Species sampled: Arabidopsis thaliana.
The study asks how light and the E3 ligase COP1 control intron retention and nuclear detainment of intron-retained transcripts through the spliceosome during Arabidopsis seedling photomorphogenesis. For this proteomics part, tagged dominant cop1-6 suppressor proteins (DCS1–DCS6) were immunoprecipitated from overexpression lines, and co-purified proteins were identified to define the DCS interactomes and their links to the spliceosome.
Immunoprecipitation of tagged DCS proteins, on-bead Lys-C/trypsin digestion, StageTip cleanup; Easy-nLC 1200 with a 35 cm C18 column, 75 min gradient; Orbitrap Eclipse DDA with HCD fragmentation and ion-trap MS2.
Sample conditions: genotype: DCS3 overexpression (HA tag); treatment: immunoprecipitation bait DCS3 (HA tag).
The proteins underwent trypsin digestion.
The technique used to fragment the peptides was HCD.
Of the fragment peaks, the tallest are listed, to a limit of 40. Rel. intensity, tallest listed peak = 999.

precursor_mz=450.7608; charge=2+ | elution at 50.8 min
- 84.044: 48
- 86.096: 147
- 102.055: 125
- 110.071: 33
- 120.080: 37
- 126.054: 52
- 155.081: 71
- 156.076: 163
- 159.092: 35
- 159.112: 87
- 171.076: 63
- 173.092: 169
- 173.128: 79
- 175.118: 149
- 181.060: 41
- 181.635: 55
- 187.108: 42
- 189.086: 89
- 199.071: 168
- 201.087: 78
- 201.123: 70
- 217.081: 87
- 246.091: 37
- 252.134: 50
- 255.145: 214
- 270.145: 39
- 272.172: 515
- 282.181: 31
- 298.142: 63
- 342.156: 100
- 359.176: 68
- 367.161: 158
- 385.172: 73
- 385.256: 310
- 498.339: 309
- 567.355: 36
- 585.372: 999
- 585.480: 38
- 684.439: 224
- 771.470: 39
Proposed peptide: ESVSLIPR [99%]
Modified residues: none | Chemical formula: C39H69N11O13 | Monoisotopic mass: 899.5076 Da | Precursor error: -0.6 ppm | Matched intensity: 75% | Cleavages seen: 7 of 7 | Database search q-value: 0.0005 | Observed mass: 899.507 Da
Fragment assignments: 175.12: y1 +R, 272.17: y2 +P, 385.26: y3 +I, 498.34: y4 +L, 585.37: y5 +S, 684.44: y6 +V, 771.47: y7 +S, 217.08: b2 +ES, 255.15: y2-NH3, 567.36: y5-H2O, 199.07: b2-H2O, 298.14: b3-H2O, 385.17: b4-H2O, 102.06: a1, 189.09: a2, 159.11: internal SV-CO, 173.13: internal SL-CO, 187.11: internal SV, 201.12: internal SL, 84.04: imm E-H2O, 86.10: imm L/I